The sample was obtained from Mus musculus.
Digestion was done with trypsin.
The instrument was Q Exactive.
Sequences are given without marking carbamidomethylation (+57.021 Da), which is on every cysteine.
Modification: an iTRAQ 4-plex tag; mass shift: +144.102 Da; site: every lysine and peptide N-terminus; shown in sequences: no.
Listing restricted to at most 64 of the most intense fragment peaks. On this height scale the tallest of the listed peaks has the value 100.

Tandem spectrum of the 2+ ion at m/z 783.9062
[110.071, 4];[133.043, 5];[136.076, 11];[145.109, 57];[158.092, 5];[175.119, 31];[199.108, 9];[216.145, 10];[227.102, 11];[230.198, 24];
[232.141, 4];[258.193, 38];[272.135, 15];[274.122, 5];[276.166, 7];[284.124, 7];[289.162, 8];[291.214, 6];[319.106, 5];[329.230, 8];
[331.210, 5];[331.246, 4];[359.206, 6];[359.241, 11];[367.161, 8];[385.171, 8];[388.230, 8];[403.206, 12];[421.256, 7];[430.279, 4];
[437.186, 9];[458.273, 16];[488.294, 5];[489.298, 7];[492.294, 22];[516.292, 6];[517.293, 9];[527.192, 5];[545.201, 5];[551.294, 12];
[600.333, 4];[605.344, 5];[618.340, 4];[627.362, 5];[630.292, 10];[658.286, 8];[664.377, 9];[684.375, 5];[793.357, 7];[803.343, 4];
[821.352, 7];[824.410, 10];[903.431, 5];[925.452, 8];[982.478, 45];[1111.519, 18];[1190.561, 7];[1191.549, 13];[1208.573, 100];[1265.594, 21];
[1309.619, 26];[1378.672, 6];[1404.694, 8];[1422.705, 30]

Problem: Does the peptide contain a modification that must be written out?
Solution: Modifications to report: none.

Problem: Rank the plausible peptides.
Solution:
* LTPEGTCLYVNR, probability 99%

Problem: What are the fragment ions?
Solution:
y1: 175.119
y2: 289.162
y3: 388.230
y4: 551.294
y5: 664.377
y6: 824.410
y7: 925.452
y8: 982.478
y9: 1111.519
y10: 1208.573
y11: 1309.619
b1: 258.193
b2: 359.241
b7: 903.431
y1-NH3: 158.092
y2-NH3: 272.135
y10-H2O: 1190.561
y10-NH3: 1191.549
a1: 230.198
a2: 331.246
int. TP: 199.108
int. PE: 227.102
int. CL: 274.122
int. PEG: 284.124
int. GTC: 319.106
int. TPEG: 385.171
int. CLY: 437.186
int. PEGTC: 545.201
int. PEGTCL: 658.286
immonium C(cam): 133.043
immonium Y: 136.076
whole tag: 145.109

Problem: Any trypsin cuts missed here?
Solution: No.

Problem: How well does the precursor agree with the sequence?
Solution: Calc. m/z 783.9070, error -1.0 ppm.

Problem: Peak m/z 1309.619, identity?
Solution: Peak at m/z 1309.619, assigned y11: the last 11 residues (TPEGTCLYVNR), charge 1+.

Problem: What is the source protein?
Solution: Actin-like 11 (Actl11, Q9D5V1), residues 738 to 749.